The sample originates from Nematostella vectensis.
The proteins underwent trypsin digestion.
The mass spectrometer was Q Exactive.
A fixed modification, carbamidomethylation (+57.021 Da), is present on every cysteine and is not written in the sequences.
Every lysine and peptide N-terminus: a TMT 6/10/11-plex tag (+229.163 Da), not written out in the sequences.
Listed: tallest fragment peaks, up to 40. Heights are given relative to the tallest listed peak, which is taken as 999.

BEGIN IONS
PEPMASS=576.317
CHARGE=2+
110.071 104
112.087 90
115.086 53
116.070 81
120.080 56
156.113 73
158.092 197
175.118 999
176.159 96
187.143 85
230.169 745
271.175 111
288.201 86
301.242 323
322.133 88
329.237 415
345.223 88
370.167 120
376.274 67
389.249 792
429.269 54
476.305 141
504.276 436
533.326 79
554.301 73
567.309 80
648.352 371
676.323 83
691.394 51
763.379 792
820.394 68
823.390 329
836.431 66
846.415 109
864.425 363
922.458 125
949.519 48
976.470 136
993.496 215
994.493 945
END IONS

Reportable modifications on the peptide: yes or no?
No modification to report.

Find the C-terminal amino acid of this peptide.
R, arginine.

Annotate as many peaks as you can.
112.087 (imm(R-NH3)), 120.080 (imm(F)), 158.092 (y1-NH3), 175.118 (y1), 230.169 (cleaved tag), 271.175 (y2-NH3), 288.201 (y2), 301.242 (a1), 329.237 (b1), 389.249 (y3), 476.305 (b2), 504.276 (y4), 533.326 (b3), 567.309 (precursor-H2O 2+), 648.352 (b4), 676.323 (y6), 763.379 (b5), 823.390 (y7), 836.431 (a6), 846.415 (b6-H2O), 864.425 (b6)

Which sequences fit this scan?
VFGDDTLR, probability 0.99

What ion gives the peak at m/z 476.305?
The peak at m/z 476.305 is b2: the first 2 residues (VF), charge 1+.

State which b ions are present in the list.
b1, b2, b3, b4, b5 and b6.